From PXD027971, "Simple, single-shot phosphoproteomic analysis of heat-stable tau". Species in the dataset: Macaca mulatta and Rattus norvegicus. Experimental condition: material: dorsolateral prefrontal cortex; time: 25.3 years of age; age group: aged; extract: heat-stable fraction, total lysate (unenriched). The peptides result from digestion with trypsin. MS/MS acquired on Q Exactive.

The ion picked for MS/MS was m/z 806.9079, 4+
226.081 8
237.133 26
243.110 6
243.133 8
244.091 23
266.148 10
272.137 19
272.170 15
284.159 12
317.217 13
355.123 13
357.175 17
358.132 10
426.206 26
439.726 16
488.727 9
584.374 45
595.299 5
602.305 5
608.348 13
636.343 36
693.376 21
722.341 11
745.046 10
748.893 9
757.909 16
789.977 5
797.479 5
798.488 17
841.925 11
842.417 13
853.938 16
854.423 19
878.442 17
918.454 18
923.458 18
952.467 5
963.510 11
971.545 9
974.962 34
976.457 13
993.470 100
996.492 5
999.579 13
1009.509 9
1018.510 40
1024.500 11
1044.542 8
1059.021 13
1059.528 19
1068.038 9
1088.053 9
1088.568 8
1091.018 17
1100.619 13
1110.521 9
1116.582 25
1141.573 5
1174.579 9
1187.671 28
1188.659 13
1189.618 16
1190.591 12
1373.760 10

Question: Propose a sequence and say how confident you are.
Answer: {"RDPGPLGNADPVSLESMDSVSTGKTEPGLLGK": "confident, 99%"}

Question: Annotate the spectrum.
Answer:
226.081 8 n/a
237.133 26 n/a
243.110 6 int(GNA)
243.133 8 int(LE)
244.091 23 n/a
266.148 10 int(PVS-H2O)
272.137 19 b2
272.170 15 n/a
284.159 12 int(PVS)
317.217 13 y3
355.123 13 n/a
357.175 17 n/a
358.132 10 int(GNAD)
426.206 26 b4
439.726 16 b9++
488.727 9 b10-NH3++
584.374 45 y6
595.299 5 b12++
602.305 5 n/a
608.348 13 a6
636.343 36 b6
693.376 21 n/a
722.341 11 n/a
745.046 10 n/a
748.893 9 n/a
757.909 16 n/a
789.977 5 n/a
797.479 5 n/a
798.488 17 n/a
841.925 11 n/a
842.417 13 n/a
853.938 16 y17++
854.423 19 n/a
878.442 17 b9
918.454 18 y18++
923.458 18 n/a
952.467 5 n/a
963.510 11 n/a
971.545 9 n/a
974.962 34 n/a
976.457 13 n/a
993.470 100 b10
996.492 5 n/a
999.579 13 y10
1009.509 9 y20-H2O++
1018.510 40 y20++
1024.500 11 n/a
1044.542 8 n/a
1059.021 13 n/a
1059.528 19 y21-NH3++
1068.038 9 y21++
1088.053 9 n/a
1088.568 8 n/a
1091.018 17 n/a
1100.619 13 y11
1110.521 9 n/a
1116.582 25 y22++
1141.573 5 n/a
1174.579 9 n/a
1187.671 28 y12
1188.659 13 n/a
1189.618 16 n/a
1190.591 12 n/a
1373.760 10 y14

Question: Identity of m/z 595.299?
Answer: m/z 595.299 is assigned as b12++, that is, the first 12 residues (RDPGPLGNADPV), charge 2+.

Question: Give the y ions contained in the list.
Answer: y3, y6, y10, y11, y12, y14, y17, y18, y20, y21 and y22.